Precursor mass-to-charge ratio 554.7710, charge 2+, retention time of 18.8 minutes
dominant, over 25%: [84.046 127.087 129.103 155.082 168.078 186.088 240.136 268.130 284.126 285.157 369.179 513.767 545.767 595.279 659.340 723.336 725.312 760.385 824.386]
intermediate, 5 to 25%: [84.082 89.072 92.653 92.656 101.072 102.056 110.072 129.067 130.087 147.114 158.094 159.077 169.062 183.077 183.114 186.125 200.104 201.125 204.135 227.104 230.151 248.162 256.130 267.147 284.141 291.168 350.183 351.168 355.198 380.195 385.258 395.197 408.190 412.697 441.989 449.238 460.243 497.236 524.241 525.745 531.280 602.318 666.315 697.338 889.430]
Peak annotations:
147.114	y1
248.162	y2
395.197	y3
524.241	y4
595.279	y5
666.315	y6
723.336	y7
824.386	y8
412.697	y8++
186.088	b2
285.157	b3
129.103	y1-H2O
130.087	y1-NH3
230.151	y2-H2O
460.243	y4-CH4SO
531.280	y5-CH4SO
602.318	y6-CH4SO
659.340	y7-CH4SO
760.385	y8-CH4SO
168.078	b2-H2O
169.062	b2-NH3
267.147	b3-H2O
268.130	b3-NH3
369.179	b4-NH3
497.236	b6-NH3
101.072	a1
158.094	a2
545.767	precursor-H2O++
200.104	GAA internal
84.046	imm E-H2O
84.082	imm K-NH3
102.056	imm E
Call: QGVTGAAEM[Oxidation]TK (secure, 99%)
Calculated monoisotopic mass: 1107.5230 Da | Share of listed intensity explained: 55% | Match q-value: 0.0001 | From protein: Alpha-synuclein-like (LOC115593266, A0A671VE22)
Probable second peptide in the scan: GPEVEM[Oxidation]SASGK/2 at m/z 554.25, with b2 155.082, y2 204.135, b3 284.126, y3 291.168, y5 449.238, y7 725.312

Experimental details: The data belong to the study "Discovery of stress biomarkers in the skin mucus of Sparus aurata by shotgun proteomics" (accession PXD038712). The specimen is from Sparus aurata. Recorded for this sample: material: skin mucus; treatment: hypoxia. Digestion of the proteins employed trypsin. MS/MS acquired on Q Exactive.